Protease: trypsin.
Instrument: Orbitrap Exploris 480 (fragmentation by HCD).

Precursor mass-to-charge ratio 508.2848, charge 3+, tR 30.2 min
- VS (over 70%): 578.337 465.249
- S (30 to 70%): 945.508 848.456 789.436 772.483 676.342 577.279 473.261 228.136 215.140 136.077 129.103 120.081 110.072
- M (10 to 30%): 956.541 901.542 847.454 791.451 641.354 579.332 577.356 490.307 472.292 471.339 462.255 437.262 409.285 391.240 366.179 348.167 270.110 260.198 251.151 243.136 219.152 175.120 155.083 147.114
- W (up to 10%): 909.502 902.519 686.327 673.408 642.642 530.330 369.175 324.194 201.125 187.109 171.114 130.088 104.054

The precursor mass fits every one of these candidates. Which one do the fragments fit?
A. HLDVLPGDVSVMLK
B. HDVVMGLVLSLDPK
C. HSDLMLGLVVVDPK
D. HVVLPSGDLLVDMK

It's A: HLDVLPGDVSVMLK.

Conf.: very high
Fragment matches:
104.054 → imm. M
110.072 → imm. H
129.103 → y1-H2O+
130.088 → y1-NH3+
147.114 → y1+
155.083 → PG internal
187.109 → VS internal
251.151 → b2+
260.198 → y2+
270.110 → PGD internal
348.167 → b3-H2O+
366.179 → b3+
391.240 → y3+
465.249 → b4+
473.261 → y9++
490.307 → y4+
578.337 → b5+
579.332 → y11++
848.456 → y8+
945.508 → y9+
Likely interfering peptide: GGLLVDVGMR (2+), giving y1+ 175.120, b3+ 228.136, y4+ 462.255, y5+ 577.279, y7+ 789.436, y8+ 902.519